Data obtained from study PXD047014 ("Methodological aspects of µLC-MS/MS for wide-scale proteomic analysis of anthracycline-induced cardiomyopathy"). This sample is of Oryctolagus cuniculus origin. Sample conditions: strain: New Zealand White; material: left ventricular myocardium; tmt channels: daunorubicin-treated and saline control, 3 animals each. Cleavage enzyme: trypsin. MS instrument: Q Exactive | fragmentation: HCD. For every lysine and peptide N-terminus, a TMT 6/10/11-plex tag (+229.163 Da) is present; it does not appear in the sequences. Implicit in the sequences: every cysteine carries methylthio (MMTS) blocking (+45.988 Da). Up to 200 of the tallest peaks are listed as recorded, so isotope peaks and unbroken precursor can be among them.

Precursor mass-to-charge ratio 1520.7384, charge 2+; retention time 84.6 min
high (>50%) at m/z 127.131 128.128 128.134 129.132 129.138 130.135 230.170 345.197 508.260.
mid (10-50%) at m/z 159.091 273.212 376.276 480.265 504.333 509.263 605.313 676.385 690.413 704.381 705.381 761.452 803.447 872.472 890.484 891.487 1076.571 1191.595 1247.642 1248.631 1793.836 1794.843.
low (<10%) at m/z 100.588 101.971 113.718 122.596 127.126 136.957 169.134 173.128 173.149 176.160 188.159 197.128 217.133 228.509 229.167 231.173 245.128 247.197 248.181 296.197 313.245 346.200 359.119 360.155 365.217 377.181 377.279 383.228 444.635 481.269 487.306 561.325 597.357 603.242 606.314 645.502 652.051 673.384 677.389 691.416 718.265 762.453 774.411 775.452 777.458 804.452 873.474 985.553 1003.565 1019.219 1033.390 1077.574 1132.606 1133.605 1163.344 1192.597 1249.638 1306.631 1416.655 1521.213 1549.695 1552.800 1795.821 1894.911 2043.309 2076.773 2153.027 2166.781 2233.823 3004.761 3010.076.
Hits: {"DYPVVSIEDPFDQDDWEAWQK": "firm, 99%"}
PTMs: only the fixed ones
Precursor error: +2.6 ppm
Intensity explained: 89%
Bonds covered: 16 of 20
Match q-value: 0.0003
Protein: Enolase (ENO1, A0A5F9CNK2)
Position in protein: 361-381
Residues whose order the peaks leave open: P10-Q13, W16-E17
Peak assignments: {"127.126": "reporter ion", "127.131": "reporter ion", "128.128": "reporter ion", "128.134": "reporter ion", "129.132": "reporter ion", "129.138": "reporter ion", "130.135": "reporter ion", "159.091": "W immonium", "169.134": "PV-CO internal", "197.128": "PV internal", "217.133": "PF-CO internal", "230.170": "tag ion", "231.173": "tag ion iso1", "245.128": "PF internal", "296.197": "PVV internal", "345.197": "b1", "346.200": "b1 iso1", "359.119": "DQD internal", "360.155": "DPF internal", "376.276": "y1", "377.279": "y1 iso1", "383.228": "PVVS internal", "480.265": "a2", "481.269": "a2 iso1", "487.306": "y2-NH3", "504.333": "y2", "508.260": "b2", "509.263": "b2 iso1", "603.242": "PFDQD internal", "605.313": "b3", "606.314": "b3 iso1", "673.384": "y3-NH3", "676.385": "a4", "677.389": "a4 iso1", "690.413": "y3", "691.416": "y3 iso1", "704.381": "b4", "705.381": "b4 iso1", "718.265": "PFDQDD internal", "761.452": "y4", "762.453": "y4 iso1", "775.452": "a5", "803.447": "b5", "804.452": "b5 iso1", "872.472": "b6-H2O", "873.474": "b6-H2O iso1", "890.484": "b6", "891.487": "b6 iso1", "985.553": "b7-H2O", "1003.565": "b7", "1076.571": "y6", "1077.574": "y6 iso1", "1132.606": "b8", "1133.605": "b8 iso1", "1191.595": "y7", "1192.597": "y7 iso1", "1247.642": "b9", "1306.631": "y8", "1793.836": "y12", "1794.843": "y12 iso1"}